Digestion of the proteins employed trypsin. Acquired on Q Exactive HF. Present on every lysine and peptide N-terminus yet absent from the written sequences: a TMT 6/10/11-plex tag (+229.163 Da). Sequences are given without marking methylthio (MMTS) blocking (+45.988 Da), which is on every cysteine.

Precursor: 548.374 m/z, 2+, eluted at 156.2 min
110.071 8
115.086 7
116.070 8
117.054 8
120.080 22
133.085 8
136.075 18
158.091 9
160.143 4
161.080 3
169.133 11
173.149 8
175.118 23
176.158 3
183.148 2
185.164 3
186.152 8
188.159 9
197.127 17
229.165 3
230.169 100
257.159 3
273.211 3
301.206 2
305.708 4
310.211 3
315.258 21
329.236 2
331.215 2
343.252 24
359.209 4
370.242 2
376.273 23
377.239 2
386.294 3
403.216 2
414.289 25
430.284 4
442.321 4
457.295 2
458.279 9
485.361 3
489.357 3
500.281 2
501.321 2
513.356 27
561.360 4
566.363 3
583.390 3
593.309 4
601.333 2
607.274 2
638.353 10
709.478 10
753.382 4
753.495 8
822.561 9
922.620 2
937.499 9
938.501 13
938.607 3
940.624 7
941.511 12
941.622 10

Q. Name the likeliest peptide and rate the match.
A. IAVPVLVR
Reliability: confident, 98%

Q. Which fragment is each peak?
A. 175.12: y1, 583.39: y5, 753.50: y7, 343.25: b1, 414.29: b2, 513.36: b3, 709.48: b5, 822.56: b6, 158.09: y1-NH3, 257.16: y2-NH3, 370.24: y3-NH3, 566.36: y5-NH3, 315.26: a1, 386.29: a2, 485.36: a3, 310.21: int PVL, 230.17: cleaved tag

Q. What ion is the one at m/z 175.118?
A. m/z 175.118: y1, the last residue (R), charge 1+.